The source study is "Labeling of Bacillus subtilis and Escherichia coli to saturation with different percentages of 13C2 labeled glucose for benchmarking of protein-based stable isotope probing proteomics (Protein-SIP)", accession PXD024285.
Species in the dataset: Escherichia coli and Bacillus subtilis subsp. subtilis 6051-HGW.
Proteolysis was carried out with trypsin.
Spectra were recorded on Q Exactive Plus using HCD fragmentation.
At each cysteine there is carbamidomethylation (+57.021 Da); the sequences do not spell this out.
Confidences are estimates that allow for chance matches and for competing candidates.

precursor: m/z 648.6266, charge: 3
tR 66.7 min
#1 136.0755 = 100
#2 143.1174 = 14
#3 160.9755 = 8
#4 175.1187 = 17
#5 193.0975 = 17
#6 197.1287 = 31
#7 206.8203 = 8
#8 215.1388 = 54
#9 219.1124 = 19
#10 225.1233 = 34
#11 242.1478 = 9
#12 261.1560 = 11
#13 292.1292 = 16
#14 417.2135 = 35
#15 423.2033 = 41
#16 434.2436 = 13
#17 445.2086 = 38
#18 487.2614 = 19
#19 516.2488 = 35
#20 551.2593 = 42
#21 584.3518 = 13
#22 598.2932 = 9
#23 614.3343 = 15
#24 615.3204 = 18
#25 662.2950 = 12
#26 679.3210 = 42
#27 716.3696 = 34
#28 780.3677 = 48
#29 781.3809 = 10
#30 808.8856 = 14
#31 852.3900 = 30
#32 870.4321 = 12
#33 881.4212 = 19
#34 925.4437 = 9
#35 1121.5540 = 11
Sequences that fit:
- ELGYAAVDDETTQQTM[+15.9949]R	90%
Mods: oxidation on M16 | Chemical formula: C79H126N22O33S | Calculated monoisotopic mass: 1942.8578 Da | Precursor error: +0.1 ppm | Share of listed intensity explained: 66% | Backbone bonds with an ion: 6 of 16 | Source protein: Threonine synthase (thrC, P00934) | Position in protein: 325-341 | Precursor neutral mass: 1942.858 Da
Assigned peaks: 136.0755 [imm(Y)], 175.1187 [y_1], 215.1388 [a_2], 225.1233 [b_2-H2O], 292.1292 [internal GYA], 423.2033 [y_3], 445.2086 [b_4-H2O], 487.2614 [y_4-CH4SO], 516.2488 [b_5-H2O], 551.2593 [y_4], 615.3204 [y_5-CH4SO], 662.2950 [y_5-NH3], 679.3210 [y_5], 716.3696 [y_6-CH4SO], 780.3677 [y_6], 881.4212 [y_7]